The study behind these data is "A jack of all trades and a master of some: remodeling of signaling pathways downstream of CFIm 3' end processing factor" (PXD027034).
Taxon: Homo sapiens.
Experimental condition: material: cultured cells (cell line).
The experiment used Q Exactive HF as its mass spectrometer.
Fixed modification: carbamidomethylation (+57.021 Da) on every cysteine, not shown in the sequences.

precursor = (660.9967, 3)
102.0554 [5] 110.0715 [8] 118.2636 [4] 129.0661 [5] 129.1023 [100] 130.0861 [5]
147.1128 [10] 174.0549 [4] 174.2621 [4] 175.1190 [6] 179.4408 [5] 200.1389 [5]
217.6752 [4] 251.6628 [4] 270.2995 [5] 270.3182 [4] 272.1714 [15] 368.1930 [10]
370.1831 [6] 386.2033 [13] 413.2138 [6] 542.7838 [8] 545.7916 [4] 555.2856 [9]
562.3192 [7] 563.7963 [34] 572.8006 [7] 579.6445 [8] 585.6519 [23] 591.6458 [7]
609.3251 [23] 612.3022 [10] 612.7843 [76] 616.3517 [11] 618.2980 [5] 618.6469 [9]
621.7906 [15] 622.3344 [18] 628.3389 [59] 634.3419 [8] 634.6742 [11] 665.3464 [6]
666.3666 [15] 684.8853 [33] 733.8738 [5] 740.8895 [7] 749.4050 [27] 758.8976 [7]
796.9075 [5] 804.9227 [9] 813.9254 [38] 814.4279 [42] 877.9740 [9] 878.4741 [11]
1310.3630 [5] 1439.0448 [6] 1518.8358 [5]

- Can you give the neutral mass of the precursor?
  It comes to 1979.968 Da, via (m/z − 1.00728) × 3.

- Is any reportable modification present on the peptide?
  Yes, specifically phosphorylation on S12.

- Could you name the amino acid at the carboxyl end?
  Lysine (K).

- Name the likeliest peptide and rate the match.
  GAKEEHGGLIRS(ph)PRHEK
Est. probability: 0.99

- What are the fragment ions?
  y(1)-H2O at 129.1023, prec-H3PO4 3+ at 628.3389, y(14)-H3PO4 2+ isotope at 814.4279, y(14)-H3PO4 2+ at 813.9254, y(12)-H3PO4 2+ at 684.8853, y(13)-H3PO4 2+ at 749.4050, b(12)-H3PO4 2+ at 609.3251, y(5) at 666.3666, b(4) at 386.2033, y(11)-H3PO4 2+ at 616.3517, y(15)-H3PO4 2+ isotope at 878.4741, y(1) at 147.1128, b(4)-H2O at 368.1930, y(15)-H3PO4 2+ at 877.9740, immonium H at 110.0715, y(3) at 413.2138, y(11) 2+ at 665.3464, y(12) 2+ at 733.8738, b(2) at 129.0661, y(1)-NH3 at 130.0861, immonium E at 102.0554